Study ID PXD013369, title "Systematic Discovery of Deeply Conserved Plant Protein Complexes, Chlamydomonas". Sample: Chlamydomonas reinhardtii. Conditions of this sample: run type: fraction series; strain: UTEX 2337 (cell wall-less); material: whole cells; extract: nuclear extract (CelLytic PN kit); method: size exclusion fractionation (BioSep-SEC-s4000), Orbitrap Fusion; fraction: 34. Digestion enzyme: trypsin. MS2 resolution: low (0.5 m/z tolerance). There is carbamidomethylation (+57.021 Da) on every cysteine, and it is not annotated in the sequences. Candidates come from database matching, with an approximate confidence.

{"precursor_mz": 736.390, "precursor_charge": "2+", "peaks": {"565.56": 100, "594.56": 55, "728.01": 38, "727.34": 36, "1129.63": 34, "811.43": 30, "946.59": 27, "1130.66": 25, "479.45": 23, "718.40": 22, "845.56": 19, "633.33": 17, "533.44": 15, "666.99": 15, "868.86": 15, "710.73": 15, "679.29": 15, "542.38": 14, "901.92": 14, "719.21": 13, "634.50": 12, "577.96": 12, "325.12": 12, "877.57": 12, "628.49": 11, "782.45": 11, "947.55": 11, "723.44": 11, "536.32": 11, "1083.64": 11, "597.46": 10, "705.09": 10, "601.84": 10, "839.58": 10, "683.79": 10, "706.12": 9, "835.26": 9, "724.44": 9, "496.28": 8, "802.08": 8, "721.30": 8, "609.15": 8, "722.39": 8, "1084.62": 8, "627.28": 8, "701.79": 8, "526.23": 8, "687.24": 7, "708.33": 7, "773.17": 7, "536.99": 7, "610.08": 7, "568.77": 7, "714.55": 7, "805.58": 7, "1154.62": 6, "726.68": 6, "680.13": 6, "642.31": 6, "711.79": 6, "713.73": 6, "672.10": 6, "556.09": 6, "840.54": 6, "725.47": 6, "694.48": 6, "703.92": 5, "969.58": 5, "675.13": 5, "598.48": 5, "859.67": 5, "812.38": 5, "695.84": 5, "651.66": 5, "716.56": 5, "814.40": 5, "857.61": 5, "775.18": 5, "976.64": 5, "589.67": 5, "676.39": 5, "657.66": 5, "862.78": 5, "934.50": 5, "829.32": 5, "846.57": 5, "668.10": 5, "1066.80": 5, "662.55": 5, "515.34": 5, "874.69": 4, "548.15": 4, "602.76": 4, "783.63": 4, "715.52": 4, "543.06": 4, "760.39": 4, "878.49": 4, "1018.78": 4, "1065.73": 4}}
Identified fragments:
496.28: y4
633.33: y5 +H
845.56: y7 +LV
946.59: y8 +T
1083.64: y9 +H
542.38: y9 2+
1154.62: y10 +A
577.96: y10 2+
526.23: b5
627.28: b6 +T
839.58: b8 +LV
976.64: b9 +H
727.34: p-H2O 2+
840.54: b8 isotope
846.57: y7 isotope
947.55: y8 isotope
1084.62: y9 isotope
Candidate peptides:
1. GFIAHTLVHTYGR (0.99)
Explained intensity: 19%
Cleavages seen: 6 of 12
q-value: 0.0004
Protein: Eukaryotic translation initiation factor 3 subunit K (CHLRE_12g515650v5, A8JHW7)
Residues: 131-143
Protein's organism: Chlamydomonas reinhardtii
Observed mass: 1470.765 Da
Stretches of unproven order: G1-I3, L7-V8, T10-R13